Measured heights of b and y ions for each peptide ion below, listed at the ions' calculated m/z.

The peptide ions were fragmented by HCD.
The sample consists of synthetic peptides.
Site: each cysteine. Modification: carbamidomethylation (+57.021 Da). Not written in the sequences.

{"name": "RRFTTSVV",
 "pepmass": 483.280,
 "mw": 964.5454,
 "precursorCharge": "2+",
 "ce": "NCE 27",
 "mz": [118.086, 217.155, 281.166, 313.210, 331.690, 375.206, 424.741, 460.278, 809.452, 848.474],
 "y": [0.34, 0.19, 0.12, 0.08, 0.11, 0.50, 1.00, 0.07, 0.05, 0.09],
 "label": ["y1", "y2", "b4++", "b2", "b5++", "b6++", "b7++", "b3", "y7", "b7"]}

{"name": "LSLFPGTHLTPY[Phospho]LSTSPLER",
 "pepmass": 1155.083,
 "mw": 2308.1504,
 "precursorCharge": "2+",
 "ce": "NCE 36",
 "mz": [175.119, 201.123, 304.162, 314.207, 514.298, 601.330, 621.792, 702.378, 789.410, 853.457, 902.494, 924.948, 966.541, 1067.588, 1242.577, 1343.624, 1456.708, 1593.767, 1751.836],
 "y": [0.32, 0.17, 0.09, 0.14, 0.39, 0.17, 0.03, 0.11, 0.18, 0.12, 0.11, 0.16, 0.04, 0.11, 1.00, 0.53, 0.19, 0.04, 0.05],
 "label": ["y1", "b2", "y2", "b3", "y4", "y5", "y10++", "y6", "y7", "b8", "y8", "y16++", "b9", "b10", "y10", "y11", "y12", "y13", "y15"]}

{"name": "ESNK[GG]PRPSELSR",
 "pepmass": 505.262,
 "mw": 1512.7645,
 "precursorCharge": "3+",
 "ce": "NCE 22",
 "mz": [217.082, 344.685, 422.735, 471.262, 505.754, 573.263, 592.331, 649.352, 688.362, 692.868],
 "y": [0.02, 0.02, 0.02, 1.00, 0.01, 0.04, 0.07, 0.15, 0.06, 0.05],
 "label": ["b2", "y6++", "y7++", "y8++", "b8++", "b4", "y9++", "y10++", "y6", "y11++"]}

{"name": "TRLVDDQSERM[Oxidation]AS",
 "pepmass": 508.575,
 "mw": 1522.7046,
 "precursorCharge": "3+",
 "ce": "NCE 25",
 "mz": [106.050, 177.087, 235.658, 258.156, 293.171, 305.137, 324.122, 348.653, 350.685, 371.240, 412.682, 414.714, 458.230, 470.195, 470.309, 480.223, 585.336, 600.802, 609.266, 674.320, 696.298, 700.362, 709.838, 824.357, 828.421, 915.453],
 "y": [0.34, 0.11, 0.02, 0.10, 0.09, 0.01, 0.03, 0.14, 0.35, 0.11, 0.04, 0.25, 0.15, 0.01, 0.48, 0.23, 0.47, 0.19, 0.42, 0.64, 1.00, 0.56, 0.86, 0.03, 0.21, 0.04],
 "label": ["y1", "y2", "b4++", "b2", "b5++", "y5++", "y3", "y6++", "b6++", "b3", "y7++", "b7++", "b8++", "y8++", "b4", "y4", "b5", "b10++", "y5", "b11++", "y6", "b6", "b12++", "y7", "b7", "b8"]}

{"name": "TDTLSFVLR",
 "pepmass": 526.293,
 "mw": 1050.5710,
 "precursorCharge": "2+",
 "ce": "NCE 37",
 "mz": [175.119, 217.082, 288.203, 318.130, 387.271, 534.340, 621.372, 734.456, 835.504, 950.531],
 "y": [0.22, 0.49, 0.08, 0.15, 0.11, 0.24, 1.00, 0.31, 0.39, 0.07],
 "label": ["y1", "b2", "y2", "b3", "y3", "y4", "y5", "y6", "y7", "y8"]}

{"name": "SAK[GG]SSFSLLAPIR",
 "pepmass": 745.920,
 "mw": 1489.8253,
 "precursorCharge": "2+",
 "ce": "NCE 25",
 "mz": [175.119, 385.256, 401.214, 456.293, 488.246, 569.377, 575.278, 666.885, 682.461, 722.347, 769.493, 916.561, 922.463, 1003.594, 1035.547, 1090.625, 1106.584],
 "y": [0.08, 0.55, 0.63, 0.45, 0.18, 0.21, 0.06, 0.57, 0.09, 0.10, 0.24, 0.24, 0.12, 0.34, 0.26, 1.00, 0.34],
 "label": ["y1", "y3", "b3", "y4", "b4", "y5", "b5", "y11++", "y6", "b6", "y7", "y8", "b8", "y9", "b9", "y10", "b10"]}

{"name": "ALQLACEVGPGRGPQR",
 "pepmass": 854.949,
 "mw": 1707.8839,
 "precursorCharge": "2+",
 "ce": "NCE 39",
 "mz": [175.119, 185.128, 313.187, 400.230, 412.728, 426.271, 457.252, 462.262, 497.308, 606.799, 642.317, 698.859, 762.889, 767.427, 824.449, 923.517, 1212.590, 1252.647, 1283.627, 1534.779],
 "y": [0.58, 0.34, 1.00, 0.10, 0.10, 0.18, 0.37, 0.27, 0.08, 0.06, 0.06, 0.09, 0.10, 0.11, 0.10, 0.05, 0.07, 0.07, 0.05, 0.05],
 "label": ["y1", "b2", "b3", "y3", "y8++", "b4", "y4", "y9++", "b5", "y11++", "y12++", "y13++", "y14++", "y7", "y8", "y9", "y11", "b12", "y12", "b15"]}

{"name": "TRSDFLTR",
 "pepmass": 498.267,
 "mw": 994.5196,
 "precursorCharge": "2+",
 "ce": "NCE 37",
 "mz": [175.119, 258.156, 276.167, 345.188, 360.687, 389.251, 411.211, 447.743, 460.215, 536.319, 607.283, 651.346, 720.367, 738.378, 821.415],
 "y": [0.99, 0.15, 0.17, 0.04, 0.01, 0.13, 0.03, 0.15, 0.98, 1.00, 0.63, 0.21, 0.50, 0.97, 0.13],
 "label": ["y1", "b2", "y2", "b3", "b6++", "y3", "b7++", "y7++", "b4", "y4", "b5", "y5", "b6", "y6", "b7"]}

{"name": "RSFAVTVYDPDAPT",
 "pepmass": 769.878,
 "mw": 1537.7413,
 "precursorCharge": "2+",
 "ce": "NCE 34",
 "mz": [217.118, 288.155, 462.246, 500.235, 561.314, 662.362, 761.430, 924.494, 1039.521, 1251.600, 1295.615, 1322.638],
 "y": [1.00, 0.05, 0.03, 0.04, 0.06, 0.06, 0.08, 0.06, 0.43, 0.29, 0.01, 0.10],
 "label": ["y2", "y3", "b4", "y5", "b5", "b6", "b7", "b8", "b9", "b11", "y12", "b12"]}

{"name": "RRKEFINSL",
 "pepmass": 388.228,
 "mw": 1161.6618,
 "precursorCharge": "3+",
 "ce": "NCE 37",
 "mz": [132.102, 157.108, 219.134, 221.156, 285.677, 313.210, 359.211, 415.753, 472.775, 516.291, 570.347, 717.415],
 "y": [0.96, 0.10, 0.38, 0.30, 0.77, 0.11, 0.60, 0.38, 1.00, 0.10, 0.08, 0.19],
 "label": ["y1", "b2++", "y2", "b3++", "b4++", "b2", "b5++", "b6++", "b7++", "b8++", "b4", "b5"]}

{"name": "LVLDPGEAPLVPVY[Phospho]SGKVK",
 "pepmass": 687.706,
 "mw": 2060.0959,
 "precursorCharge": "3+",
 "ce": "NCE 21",
 "mz": [213.160, 326.244, 441.271, 479.244, 518.330, 528.778, 633.846, 669.365, 724.388, 761.359, 762.397, 795.425, 810.923, 860.428, 868.437, 892.477, 924.979, 957.481, 974.513, 1005.562, 1056.549, 1104.630, 1266.686],
 "y": [0.39, 0.07, 0.24, 0.70, 0.01, 0.04, 0.04, 0.05, 0.02, 0.02, 0.05, 0.06, 1.00, 0.01, 0.30, 0.06, 0.69, 0.38, 0.02, 0.15, 0.02, 0.16, 0.03],
 "label": ["b2", "b3", "b4", "y8++", "y5", "y9++", "y11++", "y12++", "b7", "y6", "y14++", "b8", "y15++", "y7", "y16++", "b9", "y17++", "y8", "y18++", "b10", "y9", "b11", "y11"]}

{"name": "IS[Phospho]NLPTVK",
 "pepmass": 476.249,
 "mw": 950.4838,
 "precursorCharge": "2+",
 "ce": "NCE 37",
 "mz": [147.113, 246.181, 281.090, 347.229, 395.133, 444.282, 557.366, 671.409, 838.407],
 "y": [0.31, 0.22, 0.02, 0.14, 0.02, 1.00, 0.08, 0.04, 0.03],
 "label": ["y1", "y2", "b2", "y3", "b3", "y4", "y5", "y6", "y7"]}

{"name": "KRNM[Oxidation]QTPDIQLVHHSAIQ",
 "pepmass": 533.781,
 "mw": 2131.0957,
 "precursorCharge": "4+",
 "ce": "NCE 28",
 "mz": [147.076, 260.160, 388.198, 494.237, 546.282, 550.779, 555.289, 572.298, 573.325, 601.309, 614.809, 624.988, 662.683, 668.674, 671.351, 679.365, 692.347, 720.885, 775.388, 789.414, 791.416, 904.500, 936.979],
 "y": [0.68, 0.11, 0.06, 0.15, 0.02, 0.09, 0.01, 0.09, 0.01, 0.32, 0.14, 1.00, 0.44, 0.02, 0.09, 0.04, 0.05, 0.02, 0.02, 0.07, 0.03, 0.01, 0.09],
 "label": ["y1", "y2", "b6++", "b8++", "b4", "b9++", "y5", "b14+++", "y10++", "b15+++", "b10++", "b16+++", "b17+++", "y17+++", "b11++", "y12++", "y6", "b12++", "b6", "b13++", "y7", "y8", "b16++"]}

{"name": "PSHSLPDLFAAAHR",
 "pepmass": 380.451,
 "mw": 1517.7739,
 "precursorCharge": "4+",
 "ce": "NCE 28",
 "mz": [156.593, 161.579, 175.119, 185.092, 192.111, 205.095, 227.630, 261.637, 263.148, 312.178, 322.151, 333.179, 336.682, 367.677, 383.215, 393.224, 409.183, 424.219, 450.738, 454.252, 497.753, 499.264, 522.267, 525.289, 672.358, 734.347, 785.442, 847.431, 900.469],
 "y": [0.07, 0.02, 0.25, 0.14, 0.10, 0.12, 0.15, 0.06, 0.12, 0.26, 0.13, 0.50, 0.15, 0.26, 0.55, 0.09, 0.45, 0.11, 0.13, 0.83, 0.04, 0.39, 0.19, 1.00, 0.52, 0.22, 0.21, 0.15, 0.21],
 "label": ["y2++", "b3++", "y1", "b2", "y3++", "b4++", "y4++", "b5++", "y5++", "y2", "b3", "y9+++", "y6++", "b7++", "y3", "y7++", "b4", "b8++", "y8++", "y4", "b9++", "y9++", "b5", "y5", "y6", "b7", "y7", "b8", "y8"]}